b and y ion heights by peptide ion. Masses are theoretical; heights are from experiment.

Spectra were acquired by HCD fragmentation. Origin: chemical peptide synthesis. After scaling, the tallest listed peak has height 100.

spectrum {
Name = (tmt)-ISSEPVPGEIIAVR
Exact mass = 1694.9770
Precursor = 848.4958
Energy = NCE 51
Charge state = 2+
MZ,Height,annotation
175.119,100,y1
274.187,13,y2
343.254,77,b1
345.224,14,y3
430.286,62,b2
458.309,9,y4
517.318,43,b3
571.393,14,y5
646.361,95,b4
700.435,2,y6
743.414,38,b5
757.457,2,y7
842.482,18,b6
854.509,9,y8
996.556,2,b8
1050.631,5,y10
1125.599,2,b9
}

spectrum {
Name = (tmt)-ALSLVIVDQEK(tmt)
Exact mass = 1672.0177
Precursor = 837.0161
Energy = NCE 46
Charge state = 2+
MZ,Height,annotation
301.207,80,b1
376.276,34,y1
414.291,53,b2
501.323,100,b3
505.318,11,y2
614.407,68,b4
633.377,19,y3
713.476,47,b5
748.404,9,y4
826.560,11,b6
847.472,6,y5
925.628,2,b7
960.556,4,y6
1040.655,3,b8
1059.625,2,y7
}

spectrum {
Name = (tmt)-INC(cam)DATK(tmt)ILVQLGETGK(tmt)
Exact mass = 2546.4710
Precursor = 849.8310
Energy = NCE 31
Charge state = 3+
MZ,Height,annotation
343.254,67,b1
376.276,67,y1
687.894,67,b8++
720.409,100,y5
744.436,67,b9++
793.971,100,b10++
833.493,67,y6
858.000,100,b11++
908.569,33,y13++
914.542,67,b12++
961.552,33,y7
1007.574,33,b14++
}

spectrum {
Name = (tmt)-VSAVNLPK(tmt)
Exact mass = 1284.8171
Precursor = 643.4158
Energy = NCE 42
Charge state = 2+
MZ,Height,annotation
329.239,28,b1
376.276,22,y1
416.271,26,b2
473.328,100,y2
487.308,33,b3
586.376,28,b4
700.419,55,b5
799.524,5,y5
813.503,17,b6
870.561,3,y6
957.593,7,y7
}

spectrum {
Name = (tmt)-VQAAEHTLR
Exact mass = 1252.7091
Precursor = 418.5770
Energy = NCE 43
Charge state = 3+
MZ,Height,annotation
175.119,47,y1
263.658,7,y4++
288.203,14,y2
329.239,63,b1
389.251,37,y3
457.297,100,b2
526.310,22,y4
528.334,55,b3
599.371,19,b4
655.352,7,y5
726.389,4,y6
728.414,8,b5
797.426,2,y7
}

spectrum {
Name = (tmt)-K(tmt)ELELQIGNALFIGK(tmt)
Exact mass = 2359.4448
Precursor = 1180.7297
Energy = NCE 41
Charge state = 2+
MZ,Height,annotation
376.276,41,y1
433.297,100,y2
546.381,46,y3
587.428,35,b1
656.916,15,b7++
685.426,14,b8++
693.450,44,y4
716.471,37,b2
742.448,51,b9++
777.966,42,b10++
958.597,51,b4
1048.635,31,y8
1071.681,37,b5
1199.740,60,b6
}

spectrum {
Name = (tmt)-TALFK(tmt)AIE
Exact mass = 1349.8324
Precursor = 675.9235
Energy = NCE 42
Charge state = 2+
MZ,Height,annotation
148.060,4,y1
331.218,65,b1
402.255,97,b2
510.336,89,b5++
515.339,100,b3
545.855,88,b6++
602.397,23,b7++
662.407,59,b4
689.440,64,y4
836.508,43,y5
949.592,21,y6
1019.665,7,b5
1020.629,19,y7
}